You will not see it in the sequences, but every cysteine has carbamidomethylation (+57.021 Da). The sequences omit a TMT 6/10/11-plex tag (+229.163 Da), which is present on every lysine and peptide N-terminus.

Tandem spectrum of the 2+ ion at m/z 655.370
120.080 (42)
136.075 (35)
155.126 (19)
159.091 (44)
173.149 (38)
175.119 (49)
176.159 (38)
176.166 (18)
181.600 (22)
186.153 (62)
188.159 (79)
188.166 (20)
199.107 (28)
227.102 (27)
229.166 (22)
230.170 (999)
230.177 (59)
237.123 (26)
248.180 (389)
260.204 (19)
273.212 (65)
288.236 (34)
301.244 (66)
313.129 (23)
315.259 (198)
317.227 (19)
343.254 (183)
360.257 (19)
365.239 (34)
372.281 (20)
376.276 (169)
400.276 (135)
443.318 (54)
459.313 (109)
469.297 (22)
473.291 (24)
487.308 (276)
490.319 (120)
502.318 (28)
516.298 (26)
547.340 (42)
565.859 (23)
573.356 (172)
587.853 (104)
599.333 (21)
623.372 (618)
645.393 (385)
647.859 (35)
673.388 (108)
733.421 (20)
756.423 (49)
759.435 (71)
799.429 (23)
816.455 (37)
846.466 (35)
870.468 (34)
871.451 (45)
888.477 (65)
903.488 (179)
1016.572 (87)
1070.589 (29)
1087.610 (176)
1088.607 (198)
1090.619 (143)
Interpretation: LGSWM[+15.9949]NK
Estimated probability: 99%
Not ruled out: none close
Modified residues: oxidation on M5 | Chemical formula: C53[13C]8H98N12[15N]2O15S | Cleavages seen: 6 of 6 | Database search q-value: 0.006 | Observed mass: 1308.725 Da | Order not shown by the fragments: none
Ions assigned:
376.276 y1
490.319 y2
343.254 b1
400.276 b2
487.308 b3
673.388 b4
473.291 y2-NH3
573.356 y3-CH4SO
759.435 y4-CH4SO
846.466 y5-CH4SO
903.488 y6-CH4SO
469.297 b3-H2O
756.423 b5-CH4SO
870.468 b6-CH4SO
315.259 a1
372.281 a2
459.313 a3
645.393 a4
623.372 precursor-CH4SO^2
159.091 imm. W
230.170 whole tag

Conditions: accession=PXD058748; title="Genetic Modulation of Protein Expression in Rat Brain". Organism: Rattus norvegicus. The sample: material: whole brain. The peptides come from proteins digested with trypsin. These are HCD spectra acquired on Orbitrap Fusion.